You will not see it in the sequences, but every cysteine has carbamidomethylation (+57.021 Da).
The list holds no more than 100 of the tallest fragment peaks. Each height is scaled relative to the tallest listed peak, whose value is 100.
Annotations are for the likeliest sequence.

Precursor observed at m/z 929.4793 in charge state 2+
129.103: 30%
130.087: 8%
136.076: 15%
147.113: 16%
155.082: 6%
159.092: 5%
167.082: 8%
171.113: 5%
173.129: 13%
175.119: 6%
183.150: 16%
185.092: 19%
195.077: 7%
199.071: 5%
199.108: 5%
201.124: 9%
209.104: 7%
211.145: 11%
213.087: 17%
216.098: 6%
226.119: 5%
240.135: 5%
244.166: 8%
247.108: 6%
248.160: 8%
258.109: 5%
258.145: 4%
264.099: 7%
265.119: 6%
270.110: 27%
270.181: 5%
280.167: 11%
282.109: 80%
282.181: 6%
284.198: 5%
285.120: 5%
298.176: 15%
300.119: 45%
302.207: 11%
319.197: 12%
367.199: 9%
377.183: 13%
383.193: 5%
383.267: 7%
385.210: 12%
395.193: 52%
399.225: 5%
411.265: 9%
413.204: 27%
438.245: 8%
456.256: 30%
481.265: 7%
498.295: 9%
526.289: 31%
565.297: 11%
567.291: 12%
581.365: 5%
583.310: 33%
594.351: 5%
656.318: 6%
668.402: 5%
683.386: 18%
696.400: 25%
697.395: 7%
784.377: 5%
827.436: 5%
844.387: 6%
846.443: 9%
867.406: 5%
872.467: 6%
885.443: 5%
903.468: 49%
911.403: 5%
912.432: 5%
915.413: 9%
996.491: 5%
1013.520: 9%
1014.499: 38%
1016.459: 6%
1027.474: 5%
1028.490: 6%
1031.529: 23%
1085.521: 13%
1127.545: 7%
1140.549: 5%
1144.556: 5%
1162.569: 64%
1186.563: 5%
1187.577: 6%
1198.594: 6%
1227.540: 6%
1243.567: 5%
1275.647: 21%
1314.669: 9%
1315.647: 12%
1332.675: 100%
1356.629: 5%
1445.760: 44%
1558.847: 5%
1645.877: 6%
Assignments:
y1 +K	147.113
y2 +T	248.160
y3 +A	319.197
y4 +H	456.256
y6 +VQ	683.386
y7 +Y	846.443
y8 +G	903.468
y9 +Q	1031.529
y10 +M	1162.569
y11 +L	1275.647
y12 +G	1332.675
y13 +L	1445.760
y14 +L	1558.847
y15 +S	1645.877
b2 +DP	213.087
b3 +S	300.119
b4 +L	413.204
b5 +L	526.289
b6 +G	583.310
b7 +L	696.400
b8 +M	827.436
y1-18	129.103
y1-17	130.087
y4-18	438.245
y5-17	567.291
y9-18	1013.520
y9-17	1014.499
y10-18	1144.556
y12-18	1314.669
y12-17	1315.647
b2-18	195.077
b3-18	282.109
b4-18	395.193
b6-18	565.297
a2	185.092
a4	385.210
a5	498.295
a7	668.402
internal LG	171.113
internal SL-28	173.129
internal SL	201.124
internal HA	209.104
internal PSL-18	280.167
internal LLG	284.198
internal PSL	298.176
internal PSLLGL	581.365
Imm-Y	136.076
Possible peptides:
- DPSLLGLMQGYVQHATK - 99%
Mods: none
Calculated monoisotopic mass: 1856.9455 Da
Mass error: -0.8 ppm
Share of listed intensity explained: 73%
Backbone bonds with an ion: 14 of 16
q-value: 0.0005
From protein: Apolipoprotein C-III (APOC3, A0A452S109)
Residues: 25-41
Observed mass: 1856.944 Da
Specificity: one end was not made by the enzyme
Order not fixed by the main ion series: D1-P2, V12-Q13

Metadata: The analysed material came from Ursus arctos arctos. Sample conditions: material: blood plasma (EDTA); extract: 50K MWCO filter permeate. Peptides were generated by digestion with trypsin. How were the spectra acquired? On Q Exactive HF, using HCD.